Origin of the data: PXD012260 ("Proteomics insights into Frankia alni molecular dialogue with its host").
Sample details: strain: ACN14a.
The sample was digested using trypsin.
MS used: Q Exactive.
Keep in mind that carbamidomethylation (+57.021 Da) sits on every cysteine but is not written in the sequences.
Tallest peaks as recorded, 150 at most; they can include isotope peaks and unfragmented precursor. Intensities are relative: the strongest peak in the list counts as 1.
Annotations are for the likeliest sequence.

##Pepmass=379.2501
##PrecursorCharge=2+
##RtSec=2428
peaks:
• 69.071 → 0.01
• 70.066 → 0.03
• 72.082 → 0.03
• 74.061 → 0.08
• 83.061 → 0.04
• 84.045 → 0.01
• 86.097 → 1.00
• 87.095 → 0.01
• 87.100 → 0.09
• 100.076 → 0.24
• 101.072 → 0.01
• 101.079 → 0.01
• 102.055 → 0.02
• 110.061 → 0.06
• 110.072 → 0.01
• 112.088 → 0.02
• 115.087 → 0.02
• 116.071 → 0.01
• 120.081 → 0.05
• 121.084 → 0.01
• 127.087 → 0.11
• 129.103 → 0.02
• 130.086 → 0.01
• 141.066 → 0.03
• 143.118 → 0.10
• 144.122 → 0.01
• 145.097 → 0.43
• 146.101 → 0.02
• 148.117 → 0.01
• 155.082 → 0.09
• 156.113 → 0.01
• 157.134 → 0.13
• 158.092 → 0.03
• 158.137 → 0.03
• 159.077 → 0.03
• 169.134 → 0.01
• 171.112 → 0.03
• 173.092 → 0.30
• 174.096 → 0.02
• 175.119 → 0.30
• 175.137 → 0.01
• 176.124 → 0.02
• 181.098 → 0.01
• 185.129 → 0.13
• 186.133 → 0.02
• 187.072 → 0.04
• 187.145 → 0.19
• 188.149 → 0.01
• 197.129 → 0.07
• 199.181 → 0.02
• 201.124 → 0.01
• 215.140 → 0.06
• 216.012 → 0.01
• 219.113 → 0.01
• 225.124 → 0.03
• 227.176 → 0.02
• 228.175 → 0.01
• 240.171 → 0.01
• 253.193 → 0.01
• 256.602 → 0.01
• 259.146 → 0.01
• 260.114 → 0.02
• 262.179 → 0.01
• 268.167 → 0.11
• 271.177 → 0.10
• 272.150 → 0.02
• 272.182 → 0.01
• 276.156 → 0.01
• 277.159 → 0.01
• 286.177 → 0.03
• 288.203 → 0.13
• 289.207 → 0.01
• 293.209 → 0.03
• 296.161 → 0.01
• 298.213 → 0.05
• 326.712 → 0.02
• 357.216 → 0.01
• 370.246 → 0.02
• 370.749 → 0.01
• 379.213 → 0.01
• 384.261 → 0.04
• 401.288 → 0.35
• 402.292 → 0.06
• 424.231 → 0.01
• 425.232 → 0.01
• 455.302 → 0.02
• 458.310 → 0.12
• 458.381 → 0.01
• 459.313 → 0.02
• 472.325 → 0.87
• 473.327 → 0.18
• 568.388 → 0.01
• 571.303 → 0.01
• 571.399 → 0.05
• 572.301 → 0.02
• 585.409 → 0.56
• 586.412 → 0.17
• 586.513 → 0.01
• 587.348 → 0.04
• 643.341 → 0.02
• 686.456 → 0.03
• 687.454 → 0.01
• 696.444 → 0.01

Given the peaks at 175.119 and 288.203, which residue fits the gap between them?
For a gap of 113.084, the match is leucine or isoleucine (L/I), with residue mass 113.084.

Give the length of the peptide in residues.
Length: 7 residues.

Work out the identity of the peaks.
y1 at 175.119; y2 at 288.203; y3 at 401.288; y4 at 472.325; y5 at 585.409; y5++ at 293.209; y6 at 686.456; b2 at 173.092; b3 at 286.177; b4 at 357.216; y1-NH3 at 158.092; y2-NH3 at 271.177; y3-NH3 at 384.261; y4-NH3 at 455.302; y5-NH3 at 568.388; b2-H2O at 155.082; b3-H2O at 268.167; a2 at 145.097; precursor-H2O++ at 370.246; int(LA-CO) at 157.134; int(LA) at 185.129; int(TL-CO) at 187.145; int(TL-H2O) at 197.129; int(LL-CO) at 199.181; int(TL) at 215.140; int(LL) at 227.176; int(LAL) at 298.213; imm. T at 74.061; imm. L/I at 86.097; imm. R-NH3 at 112.088; imm. L/I isotope at 87.100; a2 isotope at 146.101; int(LA-CO) isotope at 158.137; b2 isotope at 174.096; y1 isotope at 176.124; int(LA) isotope at 186.133; int(TL-CO) isotope at 188.149; y2-NH3 isotope at 272.182; y2 isotope at 289.207; precursor-H2O++ isotope at 370.749; y3 isotope at 402.292; y4 isotope at 473.327; y5 isotope at 586.412; y6 isotope at 687.454

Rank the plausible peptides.
1. ATLALLR (confidence 0.99)

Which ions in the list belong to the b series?
b2, b3 and b4.

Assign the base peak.
m/z 86.097 = imm. L/I; the immonium ion of leucine or isoleucine.